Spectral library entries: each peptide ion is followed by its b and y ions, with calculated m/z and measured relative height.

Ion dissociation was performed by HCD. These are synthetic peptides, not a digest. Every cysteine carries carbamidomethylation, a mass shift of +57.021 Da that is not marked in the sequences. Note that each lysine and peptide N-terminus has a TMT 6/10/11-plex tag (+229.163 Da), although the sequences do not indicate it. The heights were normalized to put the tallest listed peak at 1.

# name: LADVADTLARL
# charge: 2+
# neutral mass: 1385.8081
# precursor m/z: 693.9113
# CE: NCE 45
132.10 Th, 0.01 (y1)
288.20 Th, 0.07 (y2)
343.25 Th, 0.61 (b1)
359.24 Th, 0.12 (y3)
414.29 Th, 0.22 (b2)
472.32 Th, 0.04 (y4)
529.32 Th, 1.00 (b3)
573.37 Th, 0.62 (y5)
628.39 Th, 0.42 (b4)
688.40 Th, 0.04 (y6)
699.42 Th, 0.21 (b5)
759.44 Th, 0.03 (y7)
814.45 Th, 0.60 (b6)
858.50 Th, 0.24 (y8)
915.50 Th, 0.17 (b7)
973.53 Th, 0.05 (y9)
1028.58 Th, 0.02 (b8)
1044.57 Th, 0.09 (y10)

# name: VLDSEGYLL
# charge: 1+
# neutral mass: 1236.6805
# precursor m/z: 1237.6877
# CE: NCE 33
245.19 Th, 0.01 (y2)
329.24 Th, 0.50 (b1)
442.32 Th, 0.30 (b2)
557.35 Th, 1.00 (b3)
644.38 Th, 0.22 (b4)
773.42 Th, 0.42 (b5)
830.45 Th, 0.50 (b6)
993.51 Th, 0.62 (b7)
1106.59 Th, 0.31 (b8)

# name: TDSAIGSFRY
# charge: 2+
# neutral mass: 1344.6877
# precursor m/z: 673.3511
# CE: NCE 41
182.08 Th, 0.04 (y1)
331.22 Th, 0.10 (b1)
338.18 Th, 0.07 (y2)
446.24 Th, 0.55 (b2)
485.25 Th, 0.04 (y3)
533.28 Th, 0.39 (b3)
572.28 Th, 0.03 (y4)
582.81 Th, 0.09 (b9 2+)
604.31 Th, 1.00 (b4)
629.30 Th, 0.11 (y5)
717.40 Th, 0.28 (b5)
742.39 Th, 0.05 (y6)
774.42 Th, 0.36 (b6)
813.43 Th, 0.07 (y7)
861.45 Th, 0.24 (b7)
900.46 Th, 0.53 (y8)
1008.52 Th, 0.10 (b8)
1015.48 Th, 0.09 (y9)

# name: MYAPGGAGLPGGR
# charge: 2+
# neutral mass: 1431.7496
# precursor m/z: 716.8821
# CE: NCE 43
175.12 Th, 0.26 (y1)
232.14 Th, 0.04 (y2)
289.16 Th, 0.03 (y3)
361.21 Th, 1.00 (b1)
386.21 Th, 0.47 (y4)
499.30 Th, 0.06 (y5)
524.27 Th, 0.82 (b2)
556.32 Th, 0.07 (y6)
595.31 Th, 0.53 (b3)
627.36 Th, 0.03 (y7)
684.38 Th, 0.06 (y8)
741.40 Th, 0.09 (y9)
749.39 Th, 0.02 (b5)
806.41 Th, 0.10 (b6)
838.45 Th, 0.45 (y10)
877.44 Th, 0.06 (b7)
909.49 Th, 0.15 (y11)
934.47 Th, 0.20 (b8)
1047.55 Th, 0.03 (b9)
1072.55 Th, 0.16 (y12)

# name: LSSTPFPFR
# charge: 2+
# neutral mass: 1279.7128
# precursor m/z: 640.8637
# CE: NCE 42
175.12 Th, 1.00 (y1)
322.19 Th, 0.04 (y2)
343.25 Th, 0.45 (b1)
419.24 Th, 0.31 (y3)
430.29 Th, 0.26 (b2)
517.32 Th, 0.33 (b3)
566.31 Th, 0.05 (y4)
618.37 Th, 0.96 (b4)
663.36 Th, 0.29 (y5)
715.42 Th, 0.02 (b5)
764.41 Th, 0.05 (y6)
851.44 Th, 0.10 (y7)
862.49 Th, 0.36 (b6)
938.47 Th, 0.32 (y8)

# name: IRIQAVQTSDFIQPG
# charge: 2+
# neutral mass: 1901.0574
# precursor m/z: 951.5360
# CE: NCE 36
173.09 Th, 0.23 (y2)
343.25 Th, 0.01 (b1)
519.83 Th, 0.07 (b7 2+)
570.36 Th, 0.05 (b8 2+)
613.87 Th, 0.03 (b9 2+)
671.39 Th, 1.00 (b10 2+)
740.50 Th, 0.01 (b4)
744.92 Th, 0.24 (b11 2+)
801.46 Th, 0.05 (b12 2+)
811.54 Th, 0.02 (b5)
865.49 Th, 0.04 (b13 2+)
910.60 Th, 0.03 (b6)
1038.66 Th, 0.02 (b7)
1341.77 Th, 0.17 (b10)
1488.84 Th, 0.04 (b11)
1601.92 Th, 0.02 (b12)
1729.98 Th, 0.01 (b13)

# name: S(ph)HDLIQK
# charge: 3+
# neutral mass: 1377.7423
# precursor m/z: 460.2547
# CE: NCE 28
252.67 Th, 0.06 (y2 2+)
267.62 Th, 0.03 (b2 2+)
309.21 Th, 0.07 (y3 2+)
325.13 Th, 0.56 (b3 2+)
376.28 Th, 0.45 (y1)
381.67 Th, 0.48 (b4 2+)
397.17 Th, 0.01 (b1)
438.21 Th, 0.09 (b5 2+)
502.24 Th, 0.02 (b6 2+)
504.33 Th, 1.00 (y2)
617.42 Th, 0.26 (y3)
649.25 Th, 0.20 (b3)
730.50 Th, 0.03 (y4)
762.34 Th, 0.18 (b4)
875.42 Th, 0.03 (b5)

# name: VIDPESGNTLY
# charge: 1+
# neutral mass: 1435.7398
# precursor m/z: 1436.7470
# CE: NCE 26
329.24 Th, 0.05 (b1)
442.32 Th, 0.09 (b2)
557.35 Th, 1.00 (b3)
654.40 Th, 0.01 (b4)
783.45 Th, 0.14 (b5)
870.48 Th, 0.08 (b6)
880.40 Th, 0.19 (y8)
927.50 Th, 0.05 (b7)
995.43 Th, 0.03 (y9)
1041.54 Th, 0.11 (b8)
1108.52 Th, 0.03 (y10)
1142.59 Th, 0.15 (b9)
1255.67 Th, 0.30 (b10)

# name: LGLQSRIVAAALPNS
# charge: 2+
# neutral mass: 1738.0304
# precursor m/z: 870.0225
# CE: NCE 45
220.09 Th, 0.42 (y2)
317.15 Th, 0.59 (y3)
343.25 Th, 0.51 (b1)
400.28 Th, 0.33 (b2)
499.32 Th, 0.15 (b7 2+)
513.36 Th, 0.42 (b3)
548.86 Th, 0.32 (b8 2+)
584.37 Th, 0.74 (b9 2+)
619.89 Th, 0.77 (b10 2+)
641.42 Th, 1.00 (b4)
655.41 Th, 0.24 (b11 2+)
728.45 Th, 0.18 (b5)
884.55 Th, 0.13 (b6)
1238.78 Th, 0.18 (b10)
1309.82 Th, 0.15 (b11)

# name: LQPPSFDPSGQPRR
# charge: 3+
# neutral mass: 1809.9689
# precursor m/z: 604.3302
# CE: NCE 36
175.12 Th, 0.08 (y1)
307.18 Th, 0.01 (y5 2+)
343.25 Th, 0.10 (b1)
350.70 Th, 0.02 (y6 2+)
399.22 Th, 1.00 (y7 2+)
428.27 Th, 0.03 (y3)
471.31 Th, 0.34 (b2)
568.37 Th, 0.02 (b3)
613.35 Th, 0.01 (y5)
622.31 Th, 0.02 (y11 2+)
670.84 Th, 0.05 (y12 2+)
700.38 Th, 0.02 (y6)
752.45 Th, 0.04 (b5)
797.44 Th, 0.11 (y7)
818.94 Th, 0.01 (b13 2+)
899.52 Th, 0.01 (b6)
1014.55 Th, 0.22 (b7)

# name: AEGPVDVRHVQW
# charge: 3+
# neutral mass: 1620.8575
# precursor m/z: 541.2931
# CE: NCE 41
205.10 Th, 0.10 (y1)
301.21 Th, 0.14 (b1)
333.16 Th, 0.02 (y2)
430.25 Th, 0.32 (b2)
487.27 Th, 1.00 (b3)
527.30 Th, 0.75 (b8 2+)
569.28 Th, 0.01 (y4)
584.32 Th, 0.03 (b4)
595.83 Th, 0.34 (b9 2+)
645.36 Th, 0.08 (b10 2+)
683.39 Th, 0.10 (b5)
709.39 Th, 0.04 (b11 2+)
725.38 Th, 0.04 (y5)
798.42 Th, 0.82 (b6)
824.45 Th, 0.08 (y6)
897.49 Th, 0.11 (b7)
939.48 Th, 0.08 (y7)
1038.55 Th, 0.02 (y8)
1053.59 Th, 0.04 (b8)
1135.60 Th, 0.01 (y9)

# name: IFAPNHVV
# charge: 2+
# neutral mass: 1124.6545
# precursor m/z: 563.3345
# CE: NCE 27
217.15 Th, 0.03 (y2)
343.25 Th, 0.01 (b1)
354.21 Th, 0.03 (y3)
455.26 Th, 1.00 (b6 2+)
504.80 Th, 0.63 (b7 2+)
561.36 Th, 0.05 (b3)
565.31 Th, 0.01 (y5)
772.46 Th, 0.14 (b5)
909.51 Th, 0.02 (b6)

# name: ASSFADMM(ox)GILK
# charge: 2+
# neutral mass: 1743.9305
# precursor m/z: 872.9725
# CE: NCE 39
301.21 Th, 0.51 (b1)
376.28 Th, 0.98 (y1)
388.24 Th, 0.33 (b2)
475.27 Th, 0.37 (b3)
489.36 Th, 0.60 (y2)
602.44 Th, 0.11 (y3)
622.34 Th, 0.33 (b4)
659.47 Th, 0.34 (y4)
693.38 Th, 0.22 (b5)
808.40 Th, 1.00 (b6)
937.54 Th, 0.03 (y6)
939.44 Th, 0.25 (b7)
1086.48 Th, 0.02 (b8)
1123.61 Th, 0.01 (y8)
1143.50 Th, 0.04 (b9)
1256.59 Th, 0.03 (b10)
1369.67 Th, 0.01 (b11)